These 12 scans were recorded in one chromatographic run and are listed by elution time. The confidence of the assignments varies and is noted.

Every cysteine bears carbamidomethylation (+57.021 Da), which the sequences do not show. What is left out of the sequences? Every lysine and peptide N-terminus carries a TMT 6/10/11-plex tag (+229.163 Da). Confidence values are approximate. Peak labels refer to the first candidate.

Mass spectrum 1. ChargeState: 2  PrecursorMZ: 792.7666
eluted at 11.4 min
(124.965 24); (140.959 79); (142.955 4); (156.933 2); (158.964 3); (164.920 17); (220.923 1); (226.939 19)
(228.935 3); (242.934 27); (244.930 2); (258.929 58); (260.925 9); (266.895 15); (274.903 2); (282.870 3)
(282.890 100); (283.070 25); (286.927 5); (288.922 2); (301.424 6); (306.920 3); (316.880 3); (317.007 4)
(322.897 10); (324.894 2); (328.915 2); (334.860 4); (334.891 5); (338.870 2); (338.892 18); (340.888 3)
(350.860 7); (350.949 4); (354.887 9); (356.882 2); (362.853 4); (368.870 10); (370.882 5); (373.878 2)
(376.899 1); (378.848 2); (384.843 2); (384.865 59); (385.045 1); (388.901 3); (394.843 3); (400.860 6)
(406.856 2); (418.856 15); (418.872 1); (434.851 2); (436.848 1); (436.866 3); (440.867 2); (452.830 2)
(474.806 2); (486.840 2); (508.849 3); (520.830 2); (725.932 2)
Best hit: no confident match

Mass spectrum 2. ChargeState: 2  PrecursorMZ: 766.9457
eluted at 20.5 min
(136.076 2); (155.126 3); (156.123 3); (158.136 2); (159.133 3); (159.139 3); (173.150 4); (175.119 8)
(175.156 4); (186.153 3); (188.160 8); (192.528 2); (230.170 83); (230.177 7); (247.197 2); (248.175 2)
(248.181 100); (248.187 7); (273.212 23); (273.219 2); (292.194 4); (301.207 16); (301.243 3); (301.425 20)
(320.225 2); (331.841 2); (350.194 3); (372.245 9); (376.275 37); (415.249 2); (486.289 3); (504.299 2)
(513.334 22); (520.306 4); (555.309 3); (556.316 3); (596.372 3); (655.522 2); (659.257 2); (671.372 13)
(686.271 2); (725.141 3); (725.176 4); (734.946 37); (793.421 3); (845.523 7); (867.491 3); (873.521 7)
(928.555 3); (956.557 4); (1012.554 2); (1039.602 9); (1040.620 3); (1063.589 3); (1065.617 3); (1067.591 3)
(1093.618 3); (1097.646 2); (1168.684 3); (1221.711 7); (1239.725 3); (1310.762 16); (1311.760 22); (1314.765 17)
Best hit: unassigned

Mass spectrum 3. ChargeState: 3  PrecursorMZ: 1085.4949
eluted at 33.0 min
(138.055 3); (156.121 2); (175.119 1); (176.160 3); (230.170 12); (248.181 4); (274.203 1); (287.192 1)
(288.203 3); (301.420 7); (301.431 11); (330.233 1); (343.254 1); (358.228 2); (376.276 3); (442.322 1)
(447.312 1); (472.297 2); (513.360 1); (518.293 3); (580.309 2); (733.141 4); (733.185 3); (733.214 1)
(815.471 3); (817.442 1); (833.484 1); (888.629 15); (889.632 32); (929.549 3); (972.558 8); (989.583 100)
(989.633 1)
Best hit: not identified

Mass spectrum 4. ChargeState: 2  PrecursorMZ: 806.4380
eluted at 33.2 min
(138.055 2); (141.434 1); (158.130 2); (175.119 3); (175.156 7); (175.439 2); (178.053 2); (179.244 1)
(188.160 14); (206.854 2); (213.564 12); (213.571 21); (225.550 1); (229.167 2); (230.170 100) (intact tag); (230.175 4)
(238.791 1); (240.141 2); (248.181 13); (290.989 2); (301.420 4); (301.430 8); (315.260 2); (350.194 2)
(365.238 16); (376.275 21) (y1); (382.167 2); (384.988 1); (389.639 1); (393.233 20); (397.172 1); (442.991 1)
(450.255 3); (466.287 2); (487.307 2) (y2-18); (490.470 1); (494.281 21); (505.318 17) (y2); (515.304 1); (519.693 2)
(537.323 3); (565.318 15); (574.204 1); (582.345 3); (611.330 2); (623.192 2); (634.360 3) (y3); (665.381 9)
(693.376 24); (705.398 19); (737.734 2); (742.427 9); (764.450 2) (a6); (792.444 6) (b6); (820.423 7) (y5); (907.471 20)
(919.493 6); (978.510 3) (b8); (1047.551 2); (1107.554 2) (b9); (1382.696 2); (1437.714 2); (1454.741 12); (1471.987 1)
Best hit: APAEPPEGEEK [50%] / anything else [50%]

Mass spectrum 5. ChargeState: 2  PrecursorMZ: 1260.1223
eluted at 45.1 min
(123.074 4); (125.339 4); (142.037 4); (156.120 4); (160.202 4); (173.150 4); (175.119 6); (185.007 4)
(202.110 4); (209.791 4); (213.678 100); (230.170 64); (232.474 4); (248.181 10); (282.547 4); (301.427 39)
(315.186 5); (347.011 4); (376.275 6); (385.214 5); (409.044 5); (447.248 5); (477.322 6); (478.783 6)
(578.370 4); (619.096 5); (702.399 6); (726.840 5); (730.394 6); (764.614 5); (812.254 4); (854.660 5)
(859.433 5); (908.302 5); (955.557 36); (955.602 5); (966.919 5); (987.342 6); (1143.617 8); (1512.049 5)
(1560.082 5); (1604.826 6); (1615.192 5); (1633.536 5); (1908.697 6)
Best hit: unassigned

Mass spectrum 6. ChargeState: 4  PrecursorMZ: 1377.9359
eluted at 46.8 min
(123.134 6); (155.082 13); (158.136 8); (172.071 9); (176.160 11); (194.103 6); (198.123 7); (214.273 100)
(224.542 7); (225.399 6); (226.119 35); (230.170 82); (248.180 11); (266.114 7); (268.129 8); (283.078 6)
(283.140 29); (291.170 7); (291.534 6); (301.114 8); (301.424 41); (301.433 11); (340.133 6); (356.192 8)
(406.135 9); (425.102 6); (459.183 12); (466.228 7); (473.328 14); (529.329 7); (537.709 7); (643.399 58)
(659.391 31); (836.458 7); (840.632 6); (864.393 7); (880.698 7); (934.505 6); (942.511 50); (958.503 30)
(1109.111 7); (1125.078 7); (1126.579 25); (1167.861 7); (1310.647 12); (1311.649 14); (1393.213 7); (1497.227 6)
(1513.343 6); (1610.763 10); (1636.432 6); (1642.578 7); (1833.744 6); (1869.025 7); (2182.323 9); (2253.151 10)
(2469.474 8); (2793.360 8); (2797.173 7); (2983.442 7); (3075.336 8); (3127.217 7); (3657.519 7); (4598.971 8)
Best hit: no confident match

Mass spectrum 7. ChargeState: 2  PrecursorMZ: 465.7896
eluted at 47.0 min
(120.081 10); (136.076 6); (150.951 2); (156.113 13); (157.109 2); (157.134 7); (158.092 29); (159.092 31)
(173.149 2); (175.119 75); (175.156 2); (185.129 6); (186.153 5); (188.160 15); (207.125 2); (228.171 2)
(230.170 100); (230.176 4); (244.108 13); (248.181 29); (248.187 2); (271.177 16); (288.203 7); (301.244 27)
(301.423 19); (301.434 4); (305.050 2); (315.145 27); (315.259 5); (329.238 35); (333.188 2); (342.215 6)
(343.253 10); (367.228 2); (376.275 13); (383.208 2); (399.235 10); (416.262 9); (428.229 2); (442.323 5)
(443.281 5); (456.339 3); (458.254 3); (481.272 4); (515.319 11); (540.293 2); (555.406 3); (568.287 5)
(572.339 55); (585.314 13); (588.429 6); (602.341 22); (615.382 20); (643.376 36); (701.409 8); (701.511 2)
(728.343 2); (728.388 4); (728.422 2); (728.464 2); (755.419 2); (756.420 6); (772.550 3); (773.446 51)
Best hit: not identified

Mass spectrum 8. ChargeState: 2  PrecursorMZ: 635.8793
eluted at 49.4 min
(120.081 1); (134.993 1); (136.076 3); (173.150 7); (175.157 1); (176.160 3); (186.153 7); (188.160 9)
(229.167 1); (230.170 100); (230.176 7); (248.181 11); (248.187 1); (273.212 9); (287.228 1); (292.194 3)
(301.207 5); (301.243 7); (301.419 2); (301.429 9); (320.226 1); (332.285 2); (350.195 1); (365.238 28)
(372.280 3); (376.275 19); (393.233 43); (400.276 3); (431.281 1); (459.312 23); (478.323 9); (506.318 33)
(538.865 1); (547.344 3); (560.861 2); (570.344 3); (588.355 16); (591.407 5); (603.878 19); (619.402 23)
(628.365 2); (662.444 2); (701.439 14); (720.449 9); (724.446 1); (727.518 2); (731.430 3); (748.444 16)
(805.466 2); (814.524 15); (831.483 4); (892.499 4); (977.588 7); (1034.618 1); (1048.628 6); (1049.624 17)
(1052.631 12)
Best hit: unknown

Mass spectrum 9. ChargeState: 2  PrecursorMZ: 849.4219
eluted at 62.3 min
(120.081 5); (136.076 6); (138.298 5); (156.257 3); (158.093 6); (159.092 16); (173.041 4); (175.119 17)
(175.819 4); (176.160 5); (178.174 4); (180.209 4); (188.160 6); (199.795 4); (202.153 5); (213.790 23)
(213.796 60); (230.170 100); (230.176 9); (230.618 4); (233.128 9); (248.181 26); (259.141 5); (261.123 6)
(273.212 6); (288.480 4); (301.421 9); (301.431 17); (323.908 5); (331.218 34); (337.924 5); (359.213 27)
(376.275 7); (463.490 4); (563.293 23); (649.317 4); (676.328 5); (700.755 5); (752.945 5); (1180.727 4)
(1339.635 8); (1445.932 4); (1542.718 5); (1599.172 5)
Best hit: no confident match

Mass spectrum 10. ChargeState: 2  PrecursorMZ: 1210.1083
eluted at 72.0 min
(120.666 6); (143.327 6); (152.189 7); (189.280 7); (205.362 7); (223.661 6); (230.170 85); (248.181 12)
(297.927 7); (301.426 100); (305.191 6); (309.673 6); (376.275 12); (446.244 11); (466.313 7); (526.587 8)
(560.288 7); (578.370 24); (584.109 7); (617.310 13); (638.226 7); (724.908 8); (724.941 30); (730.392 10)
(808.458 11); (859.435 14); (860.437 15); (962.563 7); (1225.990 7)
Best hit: not identified
Seems to contain ions of: SENGLEFTSSGSANTETTK [z=2] - y1 376.275, b2 446.244, b3 560.288, y3 578.370, b4 617.310, b5 730.392, y5 808.458, b6 859.435

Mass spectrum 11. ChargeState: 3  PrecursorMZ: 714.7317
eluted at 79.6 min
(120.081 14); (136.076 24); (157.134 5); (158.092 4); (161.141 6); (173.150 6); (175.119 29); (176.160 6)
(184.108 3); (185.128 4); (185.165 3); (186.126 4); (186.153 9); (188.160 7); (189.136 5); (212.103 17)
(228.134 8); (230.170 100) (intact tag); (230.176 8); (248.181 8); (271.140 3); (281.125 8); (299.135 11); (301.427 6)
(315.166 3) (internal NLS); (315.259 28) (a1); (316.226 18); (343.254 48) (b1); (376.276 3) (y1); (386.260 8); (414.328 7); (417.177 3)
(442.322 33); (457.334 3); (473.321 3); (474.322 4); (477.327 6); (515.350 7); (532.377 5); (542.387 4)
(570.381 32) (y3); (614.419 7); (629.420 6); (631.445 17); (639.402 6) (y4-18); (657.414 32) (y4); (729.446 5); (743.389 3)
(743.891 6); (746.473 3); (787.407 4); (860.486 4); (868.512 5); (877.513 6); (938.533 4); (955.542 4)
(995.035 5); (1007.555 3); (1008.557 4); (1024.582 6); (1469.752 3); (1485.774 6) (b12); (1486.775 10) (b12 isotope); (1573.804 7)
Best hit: INDNLSTVNEGVSPPK [50%] / anything else [50%]

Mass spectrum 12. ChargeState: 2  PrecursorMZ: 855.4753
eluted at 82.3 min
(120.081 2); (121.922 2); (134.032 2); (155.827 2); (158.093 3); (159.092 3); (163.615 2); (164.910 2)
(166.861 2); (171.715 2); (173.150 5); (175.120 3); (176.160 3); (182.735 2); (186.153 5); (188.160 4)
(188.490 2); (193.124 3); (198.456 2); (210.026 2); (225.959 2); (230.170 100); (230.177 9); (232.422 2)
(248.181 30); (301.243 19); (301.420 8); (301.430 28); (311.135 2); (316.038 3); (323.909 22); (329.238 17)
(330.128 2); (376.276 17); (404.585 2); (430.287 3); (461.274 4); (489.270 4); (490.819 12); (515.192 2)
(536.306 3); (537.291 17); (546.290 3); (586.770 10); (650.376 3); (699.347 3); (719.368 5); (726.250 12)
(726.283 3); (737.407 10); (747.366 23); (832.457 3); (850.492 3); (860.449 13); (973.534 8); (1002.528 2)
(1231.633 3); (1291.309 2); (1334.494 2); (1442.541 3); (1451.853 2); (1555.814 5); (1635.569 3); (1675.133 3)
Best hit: none found

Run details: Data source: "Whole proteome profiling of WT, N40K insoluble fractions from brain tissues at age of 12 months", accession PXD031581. The sample was obtained from Mus musculus. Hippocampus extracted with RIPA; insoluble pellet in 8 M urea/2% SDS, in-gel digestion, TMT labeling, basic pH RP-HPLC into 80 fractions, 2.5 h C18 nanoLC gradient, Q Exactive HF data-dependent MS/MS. Sample conditions: run type: fraction series; material: hippocampus; time: 12 months of age; extract: RIPA-insoluble fraction (8 M urea, 2% SDS); tmt mix: wild type and N40K transgenic; fraction: 29. For digestion, trypsin was used. Precursors were fragmented using HCD; instrument: Q Exactive HF.